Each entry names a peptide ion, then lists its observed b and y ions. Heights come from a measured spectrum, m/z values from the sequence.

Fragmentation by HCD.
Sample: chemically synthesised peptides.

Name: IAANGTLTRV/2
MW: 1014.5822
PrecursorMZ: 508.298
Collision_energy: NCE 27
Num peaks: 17
118.086 6 y1
185.128 88 b2
256.166 30 b3
274.187 6 y2
370.208 6 b4
375.235 14 y3
380.719 5 y7²⁺
416.238 5 y8²⁺
427.230 2 b5
449.759 6 b9²⁺
451.756 5 y9²⁺
488.319 21 y4
589.367 16 y5
646.388 48 y6
760.431 53 y7
831.468 100 y8
902.505 44 y9

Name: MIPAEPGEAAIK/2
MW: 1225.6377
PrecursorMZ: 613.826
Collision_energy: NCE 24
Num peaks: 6
245.132 5 b2
491.764 100 y10²⁺
685.388 9 y7
814.430 3 y8
885.468 2 y9
982.520 18 y10

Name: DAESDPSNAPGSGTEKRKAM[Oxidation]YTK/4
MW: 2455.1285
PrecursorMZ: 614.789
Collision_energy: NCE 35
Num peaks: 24
147.113 7 y1
187.071 28 b2
248.160 4 y2
316.114 14 b3
403.146 3 b4
411.224 3 y3
518.173 9 b5
521.297 3 y8²⁺
523.940 26 y14³⁺
547.619 2 y15³⁺
558.259 1 y4
646.995 11 y18³⁺
664.853 4 y11²⁺
702.258 3 b7
708.369 7 y12²⁺
736.880 22 y13²⁺
757.391 2 y6
785.406 100 y14²⁺
816.301 5 b8
820.925 14 y15²⁺
877.946 10 y16²⁺
887.338 3 b9
921.462 10 y17²⁺
969.989 5 y18²⁺

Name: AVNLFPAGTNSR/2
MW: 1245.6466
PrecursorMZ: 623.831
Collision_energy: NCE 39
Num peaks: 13
171.113 27 b2
175.119 14 y1
262.151 3 y2
285.156 54 b3
351.680 4 y7²⁺
376.194 3 y3
398.240 7 b4
534.263 5 y5
605.300 9 y6
702.353 100 y7
849.421 26 y8
962.505 7 y9
1076.548 5 y10

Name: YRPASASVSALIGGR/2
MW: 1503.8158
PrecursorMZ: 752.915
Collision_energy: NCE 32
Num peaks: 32
175.119 13 y1
232.140 2 y2
289.162 7 y3
320.172 68 b2
402.246 4 y4
416.719 2 b8²⁺
460.235 3 b9²⁺
488.262 1 b4
495.754 2 b10²⁺
515.330 3 y5
552.296 4 b11²⁺
575.294 2 b5
586.367 4 y6
593.333 22 y13²⁺
608.838 1 b12²⁺
646.331 2 b6
671.383 6 y14²⁺
673.399 9 y7
733.363 2 b7
772.468 5 y8
832.431 3 b8
859.500 9 y9
919.463 2 b9
930.537 8 y10
990.500 10 b10
1017.569 13 y11
1088.606 4 y12
1103.584 12 b11
1185.659 100 y13
1216.668 7 b12
1273.690 3 b13
1330.711 4 b14

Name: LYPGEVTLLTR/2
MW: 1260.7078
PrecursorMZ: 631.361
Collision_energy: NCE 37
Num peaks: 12
175.119 12 y1
276.167 7 y2
277.155 4 b2
389.251 10 y3
493.287 21 y9²⁺
502.335 15 y4
603.382 49 y5
702.451 41 y6
831.493 26 y7
888.515 100 y8
985.568 89 y9
986.556 17 b9

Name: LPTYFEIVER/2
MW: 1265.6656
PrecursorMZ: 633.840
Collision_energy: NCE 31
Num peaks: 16
175.119 12 y1
211.144 18 b2
304.162 4 y2
312.192 9 b3
396.716 2 y6²⁺
403.230 7 y3
475.255 4 b4
478.248 2 y7²⁺
516.314 11 y4
577.298 100 y9²⁺
645.357 24 y5
751.366 3 b6
792.425 46 y6
955.488 41 y7
1056.536 48 y8
1153.589 11 y9